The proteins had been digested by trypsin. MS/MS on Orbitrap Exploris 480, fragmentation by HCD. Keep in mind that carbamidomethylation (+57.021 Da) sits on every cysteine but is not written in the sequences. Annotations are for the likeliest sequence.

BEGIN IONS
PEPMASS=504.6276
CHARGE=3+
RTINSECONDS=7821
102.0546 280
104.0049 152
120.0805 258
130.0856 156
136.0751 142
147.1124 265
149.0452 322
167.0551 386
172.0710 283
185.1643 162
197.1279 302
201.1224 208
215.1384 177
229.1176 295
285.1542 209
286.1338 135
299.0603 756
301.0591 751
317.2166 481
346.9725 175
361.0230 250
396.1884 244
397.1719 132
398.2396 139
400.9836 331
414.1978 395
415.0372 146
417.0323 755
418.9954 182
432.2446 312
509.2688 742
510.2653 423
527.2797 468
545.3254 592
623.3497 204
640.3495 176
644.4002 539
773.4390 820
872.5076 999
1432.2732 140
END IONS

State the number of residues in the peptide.
Peptide length = 14 residues.

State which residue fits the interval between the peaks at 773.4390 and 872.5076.
The observed gap, 99.0686, agrees with the residue mass of valine (V), 99.0684.

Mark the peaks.
147.1124 y(1) +K | 317.2166 y(3) +GL | 432.2446 y(4) +D | 545.3254 y(5) +L | 644.4002 y(6) +V | 773.4390 y(7) +E | 872.5076 y(8) +V | 414.1978 b(4) | 527.2797 b(5) +L | 130.0856 y(1)-NH3 | 396.1884 b(4)-H2O | 397.1719 b(4)-NH3 | 509.2688 b(5)-H2O | 102.0546 a(1) | 215.1384 a(2) | 172.0710 int. GN | 201.1224 int. VE-CO | 229.1176 int. VE | 285.1542 int. IGN | 398.2396 int. IGNL

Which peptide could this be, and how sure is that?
{"EIGNLIVEVLDGLK": "99%"}

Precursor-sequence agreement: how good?
With a calculated m/z of 504.6275, the error comes to +0.2 ppm.